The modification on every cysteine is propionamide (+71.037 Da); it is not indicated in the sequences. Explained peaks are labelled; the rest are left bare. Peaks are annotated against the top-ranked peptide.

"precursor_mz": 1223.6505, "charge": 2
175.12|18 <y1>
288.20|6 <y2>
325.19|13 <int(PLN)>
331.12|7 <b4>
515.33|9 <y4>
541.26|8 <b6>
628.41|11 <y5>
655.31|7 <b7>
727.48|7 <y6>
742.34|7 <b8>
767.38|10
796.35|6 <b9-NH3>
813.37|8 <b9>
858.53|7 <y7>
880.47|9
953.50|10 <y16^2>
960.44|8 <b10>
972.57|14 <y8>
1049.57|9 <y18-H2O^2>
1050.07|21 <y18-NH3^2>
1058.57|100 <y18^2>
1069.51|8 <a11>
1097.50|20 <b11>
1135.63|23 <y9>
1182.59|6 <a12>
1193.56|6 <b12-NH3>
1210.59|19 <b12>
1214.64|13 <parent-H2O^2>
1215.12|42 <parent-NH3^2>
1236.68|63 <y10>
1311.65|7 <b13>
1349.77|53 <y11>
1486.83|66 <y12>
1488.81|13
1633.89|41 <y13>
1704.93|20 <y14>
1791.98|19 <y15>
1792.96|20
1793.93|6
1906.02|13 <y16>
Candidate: GSADPLNSAFHLTYNMVLNLLR, probability 90%
Modifications: none
Intensity explained: 92%
Bonds covered: 16 of 21
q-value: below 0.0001
Source protein: Exosome RNA helicase MTR4 (MTREX, P42285)
Location: 554-575
Taxon: Homo sapiens
Order not shown by the fragments: G1-D4, P5-L6, N19-L20

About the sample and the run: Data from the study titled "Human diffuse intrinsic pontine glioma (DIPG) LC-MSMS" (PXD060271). Organism of origin: Homo sapiens. Digested with trypsin. Spectra from Q Exactive HF, fragmentation method HCD.